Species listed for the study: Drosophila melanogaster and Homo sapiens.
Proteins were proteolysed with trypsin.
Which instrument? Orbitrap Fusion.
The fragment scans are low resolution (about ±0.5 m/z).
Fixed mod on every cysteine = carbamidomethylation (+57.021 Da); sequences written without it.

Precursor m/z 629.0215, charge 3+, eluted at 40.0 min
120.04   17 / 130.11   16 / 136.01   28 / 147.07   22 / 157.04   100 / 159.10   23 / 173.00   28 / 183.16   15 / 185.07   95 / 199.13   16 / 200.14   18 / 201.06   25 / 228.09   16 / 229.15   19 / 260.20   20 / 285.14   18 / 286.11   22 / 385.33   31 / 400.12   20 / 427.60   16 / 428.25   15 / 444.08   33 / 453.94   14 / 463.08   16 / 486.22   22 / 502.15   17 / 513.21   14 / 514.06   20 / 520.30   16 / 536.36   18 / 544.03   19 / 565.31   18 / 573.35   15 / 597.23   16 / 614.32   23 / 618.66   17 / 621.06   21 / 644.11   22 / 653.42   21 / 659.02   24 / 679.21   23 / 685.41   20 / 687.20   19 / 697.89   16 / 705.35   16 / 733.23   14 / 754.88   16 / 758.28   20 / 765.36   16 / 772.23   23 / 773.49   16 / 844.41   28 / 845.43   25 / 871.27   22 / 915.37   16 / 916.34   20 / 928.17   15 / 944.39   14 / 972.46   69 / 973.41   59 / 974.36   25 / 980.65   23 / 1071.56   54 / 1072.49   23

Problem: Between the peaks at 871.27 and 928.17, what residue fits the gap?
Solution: That is a gap of 56.90, so it matches glycine (G) (residue mass 57.02).

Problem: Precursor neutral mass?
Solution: Neutral mass: 1884.043 Da; formula: (m/z − 1.00728) × 3.

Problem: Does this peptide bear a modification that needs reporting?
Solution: None to report.

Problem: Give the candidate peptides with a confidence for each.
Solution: LSIMQAIEAGVLDGNLLK 99%

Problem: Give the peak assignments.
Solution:
y1 147.07
y2 260.20
y5 544.03
y6 659.02
y7 772.23
y8 871.27
y9 928.17
y12++ 621.06
b2 201.06
b6 644.11
a2 173.00
a3 286.11

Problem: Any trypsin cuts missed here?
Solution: None.

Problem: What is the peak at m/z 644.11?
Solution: The signal at m/z 644.11 corresponds to b6, namely the first 6 residues (LSIMQA), charge 1+.

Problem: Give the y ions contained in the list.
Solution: y1, y2, y5, y6, y7, y8, y9 and y12.